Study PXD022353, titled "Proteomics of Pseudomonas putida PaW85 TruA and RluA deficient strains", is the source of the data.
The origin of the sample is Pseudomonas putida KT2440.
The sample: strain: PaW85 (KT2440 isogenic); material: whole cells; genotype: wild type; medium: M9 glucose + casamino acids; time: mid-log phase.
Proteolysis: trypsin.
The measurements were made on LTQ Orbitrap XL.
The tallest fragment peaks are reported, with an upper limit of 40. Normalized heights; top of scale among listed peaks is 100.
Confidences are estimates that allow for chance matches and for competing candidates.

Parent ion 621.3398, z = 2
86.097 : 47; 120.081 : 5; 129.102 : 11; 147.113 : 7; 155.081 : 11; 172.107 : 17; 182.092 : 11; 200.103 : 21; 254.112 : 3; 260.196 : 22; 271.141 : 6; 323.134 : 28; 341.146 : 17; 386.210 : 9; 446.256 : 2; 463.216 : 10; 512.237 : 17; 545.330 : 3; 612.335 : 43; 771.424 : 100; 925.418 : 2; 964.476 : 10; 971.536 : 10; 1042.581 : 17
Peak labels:
147.113  y1
260.196  y2
446.256  y4
545.330  y5
771.424  y7
386.210  y7++
971.536  y9
1042.581  y10
200.103  b2
271.141  b3
129.102  y1-H2O
182.092  b2-H2O
254.112  b3-NH3
341.146  b4-NH3
964.476  b10-H2O
172.107  a2
612.335  precursor-H2O++
512.237  PEVAD internal
86.097  Imm-L/I
Match: QAASLPEVADLK - near certain, 99%
Formula: C54H92N14O19
Theoretical neutral mass: 1240.6663 Da
Intensity explained: 87%
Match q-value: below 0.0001
Protein: Thioredoxin (trx, Q88QI2)
Species: Pseudomonas putida
Observed mass: 1240.665 Da